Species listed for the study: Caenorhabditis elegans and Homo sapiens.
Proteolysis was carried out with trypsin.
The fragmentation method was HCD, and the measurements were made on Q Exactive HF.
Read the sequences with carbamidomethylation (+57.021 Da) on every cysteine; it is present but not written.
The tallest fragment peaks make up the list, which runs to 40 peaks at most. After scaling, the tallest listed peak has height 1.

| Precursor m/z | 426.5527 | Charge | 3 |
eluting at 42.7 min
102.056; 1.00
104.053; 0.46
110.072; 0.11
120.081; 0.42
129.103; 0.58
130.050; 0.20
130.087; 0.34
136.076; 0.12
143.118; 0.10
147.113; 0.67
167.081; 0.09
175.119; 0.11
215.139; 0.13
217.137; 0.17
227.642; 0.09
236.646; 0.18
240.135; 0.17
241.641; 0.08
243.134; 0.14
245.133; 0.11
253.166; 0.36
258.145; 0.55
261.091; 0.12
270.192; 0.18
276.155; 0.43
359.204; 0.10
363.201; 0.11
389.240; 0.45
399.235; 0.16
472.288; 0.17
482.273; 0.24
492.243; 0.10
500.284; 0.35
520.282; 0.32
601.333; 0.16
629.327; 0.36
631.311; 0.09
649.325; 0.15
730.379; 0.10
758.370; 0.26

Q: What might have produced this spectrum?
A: LRETEEMLEK
Certainty: secure
Could also be: none close

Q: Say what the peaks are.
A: 147.11 [y1 +K]; 276.16 [y2 +E]; 389.24 [y3 +L]; 520.28 [y4 +M]; 649.33 [y5 +E]; 270.19 [b2 +LR]; 399.24 [b3 +E]; 500.28 [b4 +T]; 629.33 [b5 +E]; 758.37 [b6 +E]; 129.10 [y1-H2O]; 130.09 [y1-NH3]; 258.15 [y2-H2O]; 631.31 [y5-H2O]; 253.17 [b2-NH3]; 482.27 [b4-H2O]; 241.64 [b4-H2O++]; 472.29 [a4]; 601.33 [a5]; 730.38 [a6]; 215.14 [internal LE-CO]; 217.14 [internal ML-CO]; 243.13 [internal LE]; 245.13 [internal ML]; 261.09 [internal EM]; 102.06 [imm E]; 104.05 [imm M]

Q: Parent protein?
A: Charged multivesicular body protein 4b (vps-32.1, Q18886, Caenorhabditis elegans), residues 26 to 35.